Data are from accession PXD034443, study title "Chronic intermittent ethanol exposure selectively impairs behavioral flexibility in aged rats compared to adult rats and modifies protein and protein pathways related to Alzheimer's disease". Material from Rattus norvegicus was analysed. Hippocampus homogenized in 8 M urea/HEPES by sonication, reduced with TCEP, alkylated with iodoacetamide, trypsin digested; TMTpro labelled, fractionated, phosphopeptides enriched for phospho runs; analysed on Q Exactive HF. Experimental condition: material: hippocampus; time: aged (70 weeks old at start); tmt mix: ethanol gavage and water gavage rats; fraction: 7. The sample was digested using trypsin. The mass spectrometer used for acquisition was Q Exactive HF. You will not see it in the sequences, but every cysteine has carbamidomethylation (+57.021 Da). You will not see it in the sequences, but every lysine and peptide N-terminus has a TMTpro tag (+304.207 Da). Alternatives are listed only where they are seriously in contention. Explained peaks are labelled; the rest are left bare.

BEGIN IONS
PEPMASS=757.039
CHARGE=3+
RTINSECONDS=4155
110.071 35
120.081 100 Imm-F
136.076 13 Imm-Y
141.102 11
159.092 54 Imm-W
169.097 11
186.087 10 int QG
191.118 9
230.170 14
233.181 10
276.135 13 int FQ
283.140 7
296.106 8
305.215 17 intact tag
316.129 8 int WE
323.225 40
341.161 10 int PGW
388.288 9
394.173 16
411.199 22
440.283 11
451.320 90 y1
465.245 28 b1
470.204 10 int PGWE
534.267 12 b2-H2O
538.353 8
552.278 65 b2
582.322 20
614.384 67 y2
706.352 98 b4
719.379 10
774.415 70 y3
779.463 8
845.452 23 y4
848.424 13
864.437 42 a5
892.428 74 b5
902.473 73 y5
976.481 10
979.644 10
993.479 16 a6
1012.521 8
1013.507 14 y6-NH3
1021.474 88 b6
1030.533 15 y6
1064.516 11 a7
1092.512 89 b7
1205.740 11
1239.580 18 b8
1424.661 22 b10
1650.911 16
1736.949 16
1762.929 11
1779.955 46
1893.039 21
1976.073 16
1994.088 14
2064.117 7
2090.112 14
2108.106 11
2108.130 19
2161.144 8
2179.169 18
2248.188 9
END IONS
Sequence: CSPGWEAFQGACYK
Estimated probability: 0.99
Lower-ranked matches: n/a
Modifications: only the fixed ones; Calculated monoisotopic mass: 2268.0953 Da; Matched intensity: 68%; Backbone bonds with an ion: 12 of 13; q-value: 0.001; Neutral mass: 2268.095 Da; Specificity: one end was not made by the enzyme; Residues whose order the peaks leave open: P3-G4